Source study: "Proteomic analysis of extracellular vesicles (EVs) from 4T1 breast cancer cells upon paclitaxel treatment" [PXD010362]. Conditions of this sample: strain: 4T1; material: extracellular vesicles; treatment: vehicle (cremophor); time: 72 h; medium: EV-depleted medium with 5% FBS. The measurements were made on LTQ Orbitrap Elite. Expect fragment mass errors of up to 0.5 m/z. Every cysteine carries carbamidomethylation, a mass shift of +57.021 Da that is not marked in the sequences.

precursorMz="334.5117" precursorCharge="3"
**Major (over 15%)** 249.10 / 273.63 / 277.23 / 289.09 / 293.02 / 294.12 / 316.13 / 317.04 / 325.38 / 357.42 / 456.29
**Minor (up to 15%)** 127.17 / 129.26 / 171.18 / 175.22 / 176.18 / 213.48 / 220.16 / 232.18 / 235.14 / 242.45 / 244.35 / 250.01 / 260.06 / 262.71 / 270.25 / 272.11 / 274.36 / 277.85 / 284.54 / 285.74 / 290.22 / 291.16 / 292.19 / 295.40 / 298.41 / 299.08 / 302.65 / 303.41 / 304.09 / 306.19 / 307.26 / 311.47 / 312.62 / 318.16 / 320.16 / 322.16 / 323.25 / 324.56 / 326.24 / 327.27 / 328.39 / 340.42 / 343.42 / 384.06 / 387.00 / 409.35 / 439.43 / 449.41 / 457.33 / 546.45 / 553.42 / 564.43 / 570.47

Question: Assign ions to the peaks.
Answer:
* 175.22 = y1 +R
* 232.18 = y2 +G
* 289.09 = y3 +G
* 449.41 = y4 +C
* 546.45 = y5 +P
* 273.63 = y5^2
* 456.29 = b4
* 553.42 = b5 +P
* 277.23 = b5^2
* 357.42 = b6^2 or b3

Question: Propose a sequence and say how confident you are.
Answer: KLDVPCGGR 0.99

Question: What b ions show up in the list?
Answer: b4 and b5.

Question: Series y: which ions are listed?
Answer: y1, y2, y3, y4 and y5.

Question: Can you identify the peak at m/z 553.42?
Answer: Identity of m/z 553.42: b5 - the first 5 residues (KLDVP), charge 1+.